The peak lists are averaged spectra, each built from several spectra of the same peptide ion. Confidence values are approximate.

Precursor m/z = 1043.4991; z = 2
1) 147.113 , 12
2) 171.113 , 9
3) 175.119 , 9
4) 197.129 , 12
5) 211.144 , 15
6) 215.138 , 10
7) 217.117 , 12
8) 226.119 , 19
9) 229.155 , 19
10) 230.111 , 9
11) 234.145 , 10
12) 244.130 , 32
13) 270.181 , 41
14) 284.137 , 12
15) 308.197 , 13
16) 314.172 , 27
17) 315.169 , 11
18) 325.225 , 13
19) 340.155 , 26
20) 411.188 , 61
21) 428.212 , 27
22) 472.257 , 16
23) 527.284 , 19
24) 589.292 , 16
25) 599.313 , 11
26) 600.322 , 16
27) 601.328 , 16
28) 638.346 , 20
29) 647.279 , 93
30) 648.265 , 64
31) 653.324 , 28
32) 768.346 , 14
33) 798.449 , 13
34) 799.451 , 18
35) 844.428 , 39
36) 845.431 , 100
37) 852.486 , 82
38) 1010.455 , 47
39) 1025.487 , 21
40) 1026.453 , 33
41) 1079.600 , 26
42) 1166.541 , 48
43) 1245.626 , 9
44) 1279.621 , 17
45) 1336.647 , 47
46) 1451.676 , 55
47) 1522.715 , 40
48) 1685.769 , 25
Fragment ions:
- y1 +K, 147.113
- y2 +S, 234.145
- y5 +YQQ, 653.324
- y6 +D, 768.346
- y8 +NQ, 1010.455
- y10 +GV, 1166.541
- y11 +L, 1279.621
- y12 +G, 1336.647
- y13 +N[Deamidated], 1451.676
- y14 +A, 1522.715
- y15 +Y, 1685.769
- b2 +LG, 171.113
- b3 +V, 270.181
- y2-17, 217.117
- y4-18, 472.257
Sequences that fit:
#1 LGVMYAN[Deamidated]GLGVNQDYQQSK [almost certain]
Theoretical neutral mass: 2084.9837 Da

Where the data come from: Source organism: Escherichia coli. The experiment used HCD for fragmentation.